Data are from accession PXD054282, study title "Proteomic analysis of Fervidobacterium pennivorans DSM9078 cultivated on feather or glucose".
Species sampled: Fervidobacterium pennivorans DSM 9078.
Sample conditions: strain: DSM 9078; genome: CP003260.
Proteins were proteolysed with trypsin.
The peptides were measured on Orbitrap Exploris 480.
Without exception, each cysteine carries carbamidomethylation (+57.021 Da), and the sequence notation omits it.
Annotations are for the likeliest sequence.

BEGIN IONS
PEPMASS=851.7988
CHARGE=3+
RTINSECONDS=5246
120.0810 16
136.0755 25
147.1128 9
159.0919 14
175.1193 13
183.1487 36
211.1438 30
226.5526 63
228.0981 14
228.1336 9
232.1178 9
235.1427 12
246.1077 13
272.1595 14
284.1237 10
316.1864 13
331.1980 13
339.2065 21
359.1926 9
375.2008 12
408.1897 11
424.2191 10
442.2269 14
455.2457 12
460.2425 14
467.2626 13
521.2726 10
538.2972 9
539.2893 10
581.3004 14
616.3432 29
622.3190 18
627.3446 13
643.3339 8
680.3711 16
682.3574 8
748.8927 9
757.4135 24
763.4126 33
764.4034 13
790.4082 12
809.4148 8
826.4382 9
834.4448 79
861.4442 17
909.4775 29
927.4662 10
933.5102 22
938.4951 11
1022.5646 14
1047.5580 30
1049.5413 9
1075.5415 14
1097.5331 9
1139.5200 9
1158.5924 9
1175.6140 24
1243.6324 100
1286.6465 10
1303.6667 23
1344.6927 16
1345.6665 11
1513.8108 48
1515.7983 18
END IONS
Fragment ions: 120.08 imm F | 175.12 y1 | 183.15 internal IP-28 | 211.14 internal IP | 228.13 b2 | 272.16 internal SLA | 375.20 y3 | 467.26 y9^2 | 538.30 b5-18 | 539.29 b5-17 | 581.30 internal PIQQN | 616.34 y6 | 627.34 b6 | 643.33 y12-18^2 | 680.37 internal PIQQNV | 748.89 y14-17^2 | 757.41 y14^2 | 763.41 y7 | 809.41 b8-17 | 826.44 b8 | 834.44 y8 | 909.48 b9-18 | 933.51 y9 | 1022.56 b10-18 | 1047.56 y10 | 1158.59 y11-17 | 1175.61 y11 | 1286.65 y12-17 | 1303.67 y12 | 1513.81 y14
What it could be:
#1 QVQSLAQATIPIQQNVAFGAIAER: confident, 99%
Modifications: none
Elemental formula: C112H185N33O35
Calculated mass: 2552.3711 Da
Precursor mass error: +1.4 ppm
Explained intensity: 52%
Backbone bonds with an ion: 13 of 23
Protein match: Flagellin (Ferpe_1847, H9UEF4)
Position in protein: 25-48
Protein's organism: Fervidobacterium pennivorans
Observed mass: 2552.375 Da
Residues whose order the peaks leave open: Q1-V2, Q3-A6, Q7-A8, T9-I10, P11-I12, G19-I21, A22-E23